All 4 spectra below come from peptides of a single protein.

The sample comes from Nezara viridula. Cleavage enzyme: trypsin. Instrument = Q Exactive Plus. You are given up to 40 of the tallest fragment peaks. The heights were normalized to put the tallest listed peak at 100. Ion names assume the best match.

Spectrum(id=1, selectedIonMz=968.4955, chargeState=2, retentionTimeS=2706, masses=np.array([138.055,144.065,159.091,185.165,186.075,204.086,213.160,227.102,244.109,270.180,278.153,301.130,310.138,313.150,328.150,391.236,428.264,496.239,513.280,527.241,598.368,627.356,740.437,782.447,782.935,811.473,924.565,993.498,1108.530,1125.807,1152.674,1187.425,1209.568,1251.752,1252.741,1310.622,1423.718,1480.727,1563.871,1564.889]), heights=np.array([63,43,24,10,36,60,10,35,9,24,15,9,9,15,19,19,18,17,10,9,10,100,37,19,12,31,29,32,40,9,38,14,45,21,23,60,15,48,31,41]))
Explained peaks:
278.153 → y2
391.236 → y3
993.498 → y10
1108.530 → y11
1209.568 → y12
1310.622 → y13
1423.718 → y14
1480.727 → y15
213.160 → b2
270.180 → b3
513.280 → b5
185.165 → a2
301.130 → internal-GWG
159.091 → imm(W)
Matches:
1) VLGWGLTTDGGSQSSVLMK (prob. 99%)

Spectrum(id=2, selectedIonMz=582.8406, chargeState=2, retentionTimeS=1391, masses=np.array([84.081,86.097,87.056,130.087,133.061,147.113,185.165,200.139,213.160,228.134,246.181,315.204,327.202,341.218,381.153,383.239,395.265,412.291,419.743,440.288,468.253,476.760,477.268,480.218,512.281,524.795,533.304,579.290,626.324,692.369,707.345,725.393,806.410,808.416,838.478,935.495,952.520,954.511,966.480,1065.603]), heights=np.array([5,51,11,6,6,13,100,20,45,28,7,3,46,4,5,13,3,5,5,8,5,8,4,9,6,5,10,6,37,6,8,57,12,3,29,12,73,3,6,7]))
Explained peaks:
147.113 → y1
246.181 → y2
383.239 → y3
512.281 → y4
626.324 → y5
725.393 → y6
838.478 → y7
419.743 → y7(2+)
952.520 → y8
476.760 → y8(2+)
1065.603 → y9
533.304 → y9(2+)
213.160 → b2
327.202 → b3
440.288 → b4
130.087 → y1-17
935.495 → y8-17
468.253 → y8-17(2+)
524.795 → y9-17(2+)
185.165 → a2
412.291 → a4
200.139 → internal-LN-28
228.134 → internal-LN
341.218 → internal-LNL
381.153 → internal-NEH
480.218 → internal-VNEH
84.081 → imm(K-17)
86.097 → imm(L/I)
87.056 → imm(N)
Matches:
1) VLNLVNEHVK (prob. 99%)

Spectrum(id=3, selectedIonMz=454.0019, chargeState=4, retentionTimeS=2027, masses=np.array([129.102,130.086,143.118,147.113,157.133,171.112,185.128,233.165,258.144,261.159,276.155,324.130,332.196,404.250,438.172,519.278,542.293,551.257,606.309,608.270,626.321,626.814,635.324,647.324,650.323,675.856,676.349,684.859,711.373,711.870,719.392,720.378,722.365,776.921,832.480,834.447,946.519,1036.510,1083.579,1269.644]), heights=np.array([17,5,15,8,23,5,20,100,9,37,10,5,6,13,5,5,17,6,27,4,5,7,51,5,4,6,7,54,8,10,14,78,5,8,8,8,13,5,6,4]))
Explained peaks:
147.113 → y1
276.155 → y2
404.250 → y3
519.278 → y4
606.309 → y5
719.392 → y6
832.480 → y7
946.519 → y8
1083.579 → y9
542.293 → y9(2+)
1269.644 → y11
635.324 → y11(2+)
684.859 → y12(2+)
720.378 → y13(2+)
776.921 → y14(2+)
261.159 → b2
129.102 → y1-18
130.086 → y1-17
258.144 → y2-18
626.321 → y11-18(2+)
626.814 → y11-17(2+)
675.856 → y12-18(2+)
676.349 → y12-17(2+)
711.373 → y13-18(2+)
711.870 → y13-17(2+)
233.165 → a2
143.118 → internal-AV-28
157.133 → internal-LA-28
171.112 → internal-AV
185.128 → internal-LA
324.130 → internal-GEH
332.196 → internal-FLA
438.172 → internal-GEHN
Matches:
1) IFLAVGEHNLLSDKEK (prob. 99%)

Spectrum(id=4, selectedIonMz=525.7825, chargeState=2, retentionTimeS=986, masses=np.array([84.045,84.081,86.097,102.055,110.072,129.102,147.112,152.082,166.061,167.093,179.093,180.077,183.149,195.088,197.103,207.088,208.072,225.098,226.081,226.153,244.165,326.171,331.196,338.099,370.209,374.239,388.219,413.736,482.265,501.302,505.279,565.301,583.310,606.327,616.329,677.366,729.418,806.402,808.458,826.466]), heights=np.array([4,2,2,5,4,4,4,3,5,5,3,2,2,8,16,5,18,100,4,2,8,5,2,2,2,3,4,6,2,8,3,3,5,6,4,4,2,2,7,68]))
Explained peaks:
147.112 → y1
244.165 → y2
331.196 → y3
388.219 → y4
501.302 → y5
616.329 → y6
729.418 → y7
826.466 → y8
413.736 → y8(2+)
482.265 → y9(2+)
225.098 → b2
129.102 → y1-18
226.153 → y2-18
370.209 → y4-18
808.458 → y8-18
207.088 → b2-18
197.103 → a2
326.171 → internal-PID
583.310 → internal-PIDIGS
84.081 → imm(K-17)
86.097 → imm(L/I)
110.072 → imm(H)
Matches:
1) SHPIDIGSPK (prob. 99%)

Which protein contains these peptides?
Peptidase S1 domain-containing protein (NEZAVI_LOCUS1506, A0A9P0H1Y2).

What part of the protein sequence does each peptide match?
IFLAVGEHNLLSDKEK (110-125), VLNLVNEHVK (174-183), VLGWGLTTDGGSQSSVLMK (184-202), SHPIDIGSPK (216-225).

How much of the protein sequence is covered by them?
55 of 308 residues covered (18%).